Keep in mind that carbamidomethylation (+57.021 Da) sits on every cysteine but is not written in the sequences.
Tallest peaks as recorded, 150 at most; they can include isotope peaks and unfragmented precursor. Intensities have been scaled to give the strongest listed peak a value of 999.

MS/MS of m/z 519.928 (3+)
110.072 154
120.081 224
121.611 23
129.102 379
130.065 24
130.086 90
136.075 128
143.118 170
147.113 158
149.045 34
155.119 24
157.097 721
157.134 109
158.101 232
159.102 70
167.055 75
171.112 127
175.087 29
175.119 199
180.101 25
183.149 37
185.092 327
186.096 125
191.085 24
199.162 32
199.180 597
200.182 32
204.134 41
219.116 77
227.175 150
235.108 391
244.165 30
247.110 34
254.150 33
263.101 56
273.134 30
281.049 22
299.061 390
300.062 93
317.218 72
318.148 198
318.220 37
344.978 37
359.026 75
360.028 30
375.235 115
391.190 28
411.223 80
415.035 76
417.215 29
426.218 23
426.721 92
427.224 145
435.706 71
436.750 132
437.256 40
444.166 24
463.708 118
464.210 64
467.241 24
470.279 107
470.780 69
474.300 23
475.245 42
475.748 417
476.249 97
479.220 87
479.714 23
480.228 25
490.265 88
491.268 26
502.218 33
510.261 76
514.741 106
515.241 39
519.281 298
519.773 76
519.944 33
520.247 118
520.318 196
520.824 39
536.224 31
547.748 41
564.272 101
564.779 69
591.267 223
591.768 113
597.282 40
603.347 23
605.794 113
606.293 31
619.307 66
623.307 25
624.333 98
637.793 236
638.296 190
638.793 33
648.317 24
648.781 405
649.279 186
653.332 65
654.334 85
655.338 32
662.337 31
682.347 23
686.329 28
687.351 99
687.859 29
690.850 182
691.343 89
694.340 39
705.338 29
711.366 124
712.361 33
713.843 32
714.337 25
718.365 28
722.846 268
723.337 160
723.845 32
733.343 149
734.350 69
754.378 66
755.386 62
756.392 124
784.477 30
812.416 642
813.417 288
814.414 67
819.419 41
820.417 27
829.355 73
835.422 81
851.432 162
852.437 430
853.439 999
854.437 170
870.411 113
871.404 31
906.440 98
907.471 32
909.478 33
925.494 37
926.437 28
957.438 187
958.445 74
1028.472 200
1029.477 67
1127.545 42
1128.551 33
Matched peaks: [(175.119, "y1+ +R"), (375.235, "y3+ +TV"), (490.265, "y4+ +D"), (619.307, "y5+ +E"), (733.343, "y6+ +N"), (870.411, "y7+ +H"), (435.706, "y7++"), (957.438, "y8+ +S"), (479.220, "y8++"), (1028.472, "y9+ +A"), (514.741, "y9++"), (1127.545, "y10+ +V"), (564.272, "y10++"), (637.793, "y11++ +M[+15.9949]"), (694.340, "y12++ +I"), (722.846, "y13++ +G"), (171.112, "b2+ +IG"), (605.794, "y11-CH4SO++"), (662.337, "y12-CH4SO++"), (690.850, "y13-CH4SO++"), (713.843, "y13-H2O++"), (143.118, "a2+"), (110.072, "immonium H"), (491.268, "y4+ M+1"), (515.241, "y9++ M+1"), (564.779, "y10++ M+1"), (606.293, "y11-CH4SO++ M+1"), (638.296, "y11++ M+1"), (638.793, "y11++ M+2"), (734.350, "y6+ M+1"), (958.445, "y8+ M+1"), (1029.477, "y9+ M+1"), (1128.551, "y10+ M+1")]
Possible identities:
1) IGIM[+15.9949]VASHNEDTVR (99%)
Molecular formula: C64H108N20O23S
Matched intensity: 21%
Bonds covered: 12 of 13
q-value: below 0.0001
Precursor neutral mass: 1556.762 Da
Further peaks fit a co-eluting peptide: IITSGGVTYK/2 at m/z 519.79, with y1+ 147.113, b2+ 227.175, y3+ 411.223, y6+ 624.333, y7+ 711.366, y8+ 812.416, y9+ 925.494

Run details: Source organism: Nasonia vitripennis. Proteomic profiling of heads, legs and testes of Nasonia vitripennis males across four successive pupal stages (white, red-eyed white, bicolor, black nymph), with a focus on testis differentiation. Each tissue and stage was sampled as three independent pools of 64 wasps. Enzymatic digestion was performed using trypsin. Spectra were acquired on Q Exactive HF.